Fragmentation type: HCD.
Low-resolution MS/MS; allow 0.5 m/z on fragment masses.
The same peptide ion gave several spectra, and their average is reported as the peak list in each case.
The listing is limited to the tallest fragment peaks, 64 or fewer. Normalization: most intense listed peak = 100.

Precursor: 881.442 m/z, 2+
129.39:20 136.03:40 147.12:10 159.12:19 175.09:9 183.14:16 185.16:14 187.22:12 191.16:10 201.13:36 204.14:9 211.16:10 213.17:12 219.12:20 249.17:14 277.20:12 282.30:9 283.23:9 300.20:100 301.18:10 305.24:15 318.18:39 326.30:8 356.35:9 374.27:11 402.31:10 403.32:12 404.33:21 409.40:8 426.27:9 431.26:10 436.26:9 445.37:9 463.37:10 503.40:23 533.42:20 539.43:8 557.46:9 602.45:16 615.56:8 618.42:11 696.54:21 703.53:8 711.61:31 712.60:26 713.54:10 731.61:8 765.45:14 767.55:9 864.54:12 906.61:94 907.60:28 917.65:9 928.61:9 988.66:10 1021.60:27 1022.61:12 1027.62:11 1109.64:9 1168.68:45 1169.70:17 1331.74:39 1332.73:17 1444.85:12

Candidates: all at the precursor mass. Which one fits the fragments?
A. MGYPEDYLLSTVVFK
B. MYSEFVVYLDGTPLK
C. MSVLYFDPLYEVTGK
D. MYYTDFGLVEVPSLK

(C)

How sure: near certain, 99%
Peak labels: 136.03 [imm. Y], 147.12 [y1], 187.22 [y2-NH3], 191.16 [a2], 201.13 [b2-H2O], 204.14 [y2], 219.12 [b2], 300.20 [b3-H2O], 305.24 [y3], 318.18 [b3], 403.32 [a4], 404.33 [y4], 431.26 [b4], 533.42 [y5], 615.56 [b10²⁺], 696.54 [y6], 906.61 [y8], 907.60 [y8 iso1], 1021.60 [y9], 1022.61 [y9 iso1], 1168.68 [y10], 1169.70 [y10 iso1], 1331.74 [y11], 1332.73 [y11 iso1], 1444.85 [y12]